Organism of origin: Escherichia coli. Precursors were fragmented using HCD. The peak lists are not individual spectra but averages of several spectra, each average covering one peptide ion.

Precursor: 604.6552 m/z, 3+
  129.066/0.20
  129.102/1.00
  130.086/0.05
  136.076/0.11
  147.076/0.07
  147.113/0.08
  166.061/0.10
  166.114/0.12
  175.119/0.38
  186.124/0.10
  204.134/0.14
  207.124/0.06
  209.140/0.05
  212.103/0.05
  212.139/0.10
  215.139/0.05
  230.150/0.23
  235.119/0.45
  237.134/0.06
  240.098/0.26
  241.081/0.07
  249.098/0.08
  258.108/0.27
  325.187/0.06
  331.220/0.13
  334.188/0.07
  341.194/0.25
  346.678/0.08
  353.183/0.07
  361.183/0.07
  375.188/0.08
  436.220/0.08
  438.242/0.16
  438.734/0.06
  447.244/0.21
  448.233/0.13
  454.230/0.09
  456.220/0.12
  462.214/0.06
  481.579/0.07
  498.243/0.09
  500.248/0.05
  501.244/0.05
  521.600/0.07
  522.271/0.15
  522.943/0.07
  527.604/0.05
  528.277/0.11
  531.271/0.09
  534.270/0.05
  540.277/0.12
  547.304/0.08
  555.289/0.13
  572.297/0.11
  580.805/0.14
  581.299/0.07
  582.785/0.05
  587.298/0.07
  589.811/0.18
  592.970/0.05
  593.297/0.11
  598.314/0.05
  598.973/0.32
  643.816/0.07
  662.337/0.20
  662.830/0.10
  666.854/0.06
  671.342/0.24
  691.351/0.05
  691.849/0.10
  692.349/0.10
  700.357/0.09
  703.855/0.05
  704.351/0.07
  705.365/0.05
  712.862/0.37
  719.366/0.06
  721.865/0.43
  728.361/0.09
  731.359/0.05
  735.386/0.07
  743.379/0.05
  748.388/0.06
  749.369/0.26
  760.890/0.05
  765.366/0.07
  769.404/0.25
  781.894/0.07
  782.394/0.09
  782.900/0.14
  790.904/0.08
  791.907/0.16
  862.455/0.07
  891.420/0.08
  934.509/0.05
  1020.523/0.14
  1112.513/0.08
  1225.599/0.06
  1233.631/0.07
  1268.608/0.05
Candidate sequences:
- TKPH[Oxidation]VNVGTIGHVDHGK (high, 90%)
- TKP[Oxidation]HVNVGTIGHVDHGK (very low, 10%)
Monoisotopic mass: 1810.9438 Da; Matched intensity: 29%; Bond coverage: 13 of 16; Residues the ladder does not order: T1-K2, N6-V7, G8-T9
Fragment assignments for the leading candidate: 129.10 [y1-18], 749.37 [y7], 341.19 [y3], 230.15 [b2], 791.91 [y15^2], 204.13 [y2], 1020.52 [y10], 782.90 [y15-18^2], 555.29 [y5], 456.22 [y4], 528.28 [y15^3], 186.12 [y2-18], 692.35 [y6], 212.14 [b2-18], 346.68 [y6^2], 147.11 [y1], 375.19 [y7^2], 1233.63 [y12], 862.46 [y8], 666.85 [y13^2], 731.36 [y7-18], 130.09 [y1-17], 743.38 [y14^2]